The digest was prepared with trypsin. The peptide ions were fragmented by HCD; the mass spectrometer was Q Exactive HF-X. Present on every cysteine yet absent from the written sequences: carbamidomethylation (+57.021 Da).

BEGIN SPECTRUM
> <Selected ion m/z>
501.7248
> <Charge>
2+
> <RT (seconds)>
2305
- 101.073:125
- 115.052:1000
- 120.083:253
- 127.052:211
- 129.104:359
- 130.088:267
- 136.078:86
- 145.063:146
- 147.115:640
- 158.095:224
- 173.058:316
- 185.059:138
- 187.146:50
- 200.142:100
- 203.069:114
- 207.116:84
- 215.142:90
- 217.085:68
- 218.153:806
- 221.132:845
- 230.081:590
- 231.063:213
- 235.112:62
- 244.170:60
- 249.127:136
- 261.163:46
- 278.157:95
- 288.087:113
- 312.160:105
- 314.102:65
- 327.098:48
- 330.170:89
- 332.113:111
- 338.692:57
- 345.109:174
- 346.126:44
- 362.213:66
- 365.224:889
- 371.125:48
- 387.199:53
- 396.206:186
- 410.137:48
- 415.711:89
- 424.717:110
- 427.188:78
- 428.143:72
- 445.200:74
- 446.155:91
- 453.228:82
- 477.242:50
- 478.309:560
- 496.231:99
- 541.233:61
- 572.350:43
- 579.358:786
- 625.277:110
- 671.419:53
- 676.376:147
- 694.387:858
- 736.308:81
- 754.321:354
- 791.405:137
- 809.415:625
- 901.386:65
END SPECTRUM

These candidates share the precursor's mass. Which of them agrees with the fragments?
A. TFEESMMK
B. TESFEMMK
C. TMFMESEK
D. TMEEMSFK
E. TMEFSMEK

Which one? A, TFEESMMK.

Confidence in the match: very strong
Peak assignments:
221.132 a2
147.115 y1
129.104 y1-H2O
754.321 y6
130.088 y1-NH3
120.083 immonium F
249.127 b2
625.277 y5
496.231 y4
278.157 y2
736.308 y6-H2O
901.386 y7